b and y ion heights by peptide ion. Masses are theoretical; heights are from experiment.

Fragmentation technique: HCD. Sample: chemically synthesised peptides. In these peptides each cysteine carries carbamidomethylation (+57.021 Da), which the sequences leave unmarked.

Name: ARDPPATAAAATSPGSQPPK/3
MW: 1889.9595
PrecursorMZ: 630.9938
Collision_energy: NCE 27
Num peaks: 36
147.113 14 y1
244.166 68 y2
304.661 11 b6(2+)
341.218 519 y3
343.172 38 b3
355.185 56 b7(2+)
355.695 192 y7(2+)
390.704 434 b8(2+)
399.211 63 y8(2+)
426.222 815 b9(2+)
440.225 19 b4
461.741 594 b10(2+)
485.254 12 y10(2+)
497.259 177 b11(2+)
547.783 129 b12(2+)
556.291 22 y12(2+)
556.309 22 y5
591.299 15 b13(2+)
608.315 62 b6
613.330 75 y6
709.363 102 b7
710.383 999 y7
711.852 11 b16(2+)
775.882 12 b17(2+)
780.400 194 b8
797.415 392 y8
824.408 16 b18(2+)
851.437 225 b9
898.463 411 y9
922.474 149 b10
969.500 239 y10
993.511 99 b11
1040.537 126 y11
1094.559 43 b12
1111.574 30 y12
1181.591 75 b13

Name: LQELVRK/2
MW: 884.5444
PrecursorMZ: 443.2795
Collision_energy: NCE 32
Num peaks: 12
147.113 22 y1
242.150 231 b2
258.187 13 y4(2+)
303.214 64 y2
371.193 61 b3
386.737 77 y6(2+)
402.282 99 y3
484.277 4 b4
515.366 221 y4
644.409 999 y5
739.446 13 b6
772.468 249 y6

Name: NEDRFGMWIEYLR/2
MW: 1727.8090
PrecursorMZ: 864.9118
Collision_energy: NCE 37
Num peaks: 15
175.119 999 y1
244.093 144 b2
451.266 373 y3
515.221 121 b4
580.309 164 y4
685.856 678 y10(2+)
693.393 85 y5
743.369 416 y11(2+)
850.351 215 b7
879.472 265 y6
1010.513 67 y7
1036.431 338 b8
1067.534 478 y8
1214.603 341 y9
1278.557 287 b10